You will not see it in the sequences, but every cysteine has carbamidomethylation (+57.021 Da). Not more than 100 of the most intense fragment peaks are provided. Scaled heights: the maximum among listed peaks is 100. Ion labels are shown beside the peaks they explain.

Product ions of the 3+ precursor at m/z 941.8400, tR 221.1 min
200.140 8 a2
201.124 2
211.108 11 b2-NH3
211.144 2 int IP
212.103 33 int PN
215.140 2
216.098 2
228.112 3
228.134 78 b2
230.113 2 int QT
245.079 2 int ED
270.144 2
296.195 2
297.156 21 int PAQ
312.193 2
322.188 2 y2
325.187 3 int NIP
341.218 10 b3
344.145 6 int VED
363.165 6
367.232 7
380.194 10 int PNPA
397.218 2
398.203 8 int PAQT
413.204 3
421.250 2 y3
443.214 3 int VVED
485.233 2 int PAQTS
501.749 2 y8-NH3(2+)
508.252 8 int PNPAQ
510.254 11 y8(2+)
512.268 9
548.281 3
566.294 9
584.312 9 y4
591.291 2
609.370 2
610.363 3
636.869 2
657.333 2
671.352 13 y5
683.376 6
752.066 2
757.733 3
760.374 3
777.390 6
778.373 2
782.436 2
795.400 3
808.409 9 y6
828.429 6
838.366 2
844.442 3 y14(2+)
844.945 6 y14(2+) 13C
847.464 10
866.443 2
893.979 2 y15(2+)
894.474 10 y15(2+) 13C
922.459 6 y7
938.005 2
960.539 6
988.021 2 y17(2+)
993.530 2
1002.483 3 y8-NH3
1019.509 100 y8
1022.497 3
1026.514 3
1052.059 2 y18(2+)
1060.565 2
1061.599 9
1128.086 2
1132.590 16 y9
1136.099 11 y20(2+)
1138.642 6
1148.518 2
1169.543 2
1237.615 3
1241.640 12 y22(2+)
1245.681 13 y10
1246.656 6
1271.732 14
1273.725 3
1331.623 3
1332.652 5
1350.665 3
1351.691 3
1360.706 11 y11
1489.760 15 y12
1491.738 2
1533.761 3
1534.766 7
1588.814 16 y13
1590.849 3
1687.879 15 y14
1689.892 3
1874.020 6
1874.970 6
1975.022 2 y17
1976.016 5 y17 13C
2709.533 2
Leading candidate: LNIPNPAQTSVVVEDLLPNHSYVFR picked at isotope +1 - 0.90
Modifications: none
Elemental formula: C128H200N34O38
Share of listed intensity explained: 69%
Taxon: Homo sapiens
Neutral mass: 2822.498 Da (M+1 peak)
Stretches of unproven order: L1-N2, P4-N5, P6-A7, T9-S10, F24-R25

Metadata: Sample origin: Homo sapiens. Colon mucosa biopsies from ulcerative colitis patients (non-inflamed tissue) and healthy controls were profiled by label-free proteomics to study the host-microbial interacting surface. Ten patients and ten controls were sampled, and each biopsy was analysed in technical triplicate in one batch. Sample conditions: material: colon mucosa biopsy (sigmoid); clinical group: ulcerative colitis (non-inflamed tissue); method: nanoLC C18, Q Exactive Plus, positive DDA, label-free. Proteins were digested with trypsin. Tandem mass spectra were obtained by HCD.